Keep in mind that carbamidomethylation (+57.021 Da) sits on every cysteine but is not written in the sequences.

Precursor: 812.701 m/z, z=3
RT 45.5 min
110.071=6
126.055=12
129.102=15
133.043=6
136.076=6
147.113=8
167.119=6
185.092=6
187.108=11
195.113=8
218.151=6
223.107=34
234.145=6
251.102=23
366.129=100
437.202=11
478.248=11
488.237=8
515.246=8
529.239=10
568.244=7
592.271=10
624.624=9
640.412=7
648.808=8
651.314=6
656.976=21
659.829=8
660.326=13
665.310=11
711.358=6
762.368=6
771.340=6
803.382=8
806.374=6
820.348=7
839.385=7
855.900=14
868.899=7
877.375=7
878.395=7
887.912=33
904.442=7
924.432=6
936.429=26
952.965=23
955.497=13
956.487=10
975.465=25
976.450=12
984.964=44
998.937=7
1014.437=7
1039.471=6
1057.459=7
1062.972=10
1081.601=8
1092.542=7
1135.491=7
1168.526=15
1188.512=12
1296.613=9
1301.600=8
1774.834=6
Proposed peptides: {"DPVQCSRDVMICPDTSLEDAK": "fairly confident, 90%"}
PTMs: only the fixed ones; Calculated monoisotopic mass: 2435.0767 Da; Share of listed intensity explained: 21%; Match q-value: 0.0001; Protein match: Parkinson disease protein 7 homolog (Park7, Q99LX0); Taxon: Mus musculus; Order not shown by the fragments: D1-V3, C5-V9, D14-D19
Marked peaks: 129.102 = y_1-H2O; 133.043 = immonium C(cam); 147.113 = y_1; 185.092 = a_2; 218.151 = y_2; 488.237 = y_9++; 529.239 = b_9++; 568.244 = y_10++; 651.314 = b_11++; 771.340 = b_13-NH3++; 878.395 = y_8; 975.465 = y_9; 998.937 = y_17++; 1039.471 = b_9-H2O; 1057.459 = b_9; 1062.972 = y_18++; 1135.491 = y_10; 1188.512 = b_10; 1301.600 = b_11

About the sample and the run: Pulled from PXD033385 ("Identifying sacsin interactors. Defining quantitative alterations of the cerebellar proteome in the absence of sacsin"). Organisms in this study: Homo sapiens and Mus musculus. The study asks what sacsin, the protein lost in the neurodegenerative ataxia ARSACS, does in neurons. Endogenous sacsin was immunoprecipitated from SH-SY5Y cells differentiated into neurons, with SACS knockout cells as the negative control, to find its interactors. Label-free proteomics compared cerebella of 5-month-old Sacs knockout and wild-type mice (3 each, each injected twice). Experimental condition: strain: C57BL/6; material: cerebellum; genotype: wild type; extract: whole tissue lysate (8 M urea); method: Orbitrap Exploris 480. The peptides come from proteins digested with trypsin. Spectra were acquired by HCD fragmentation.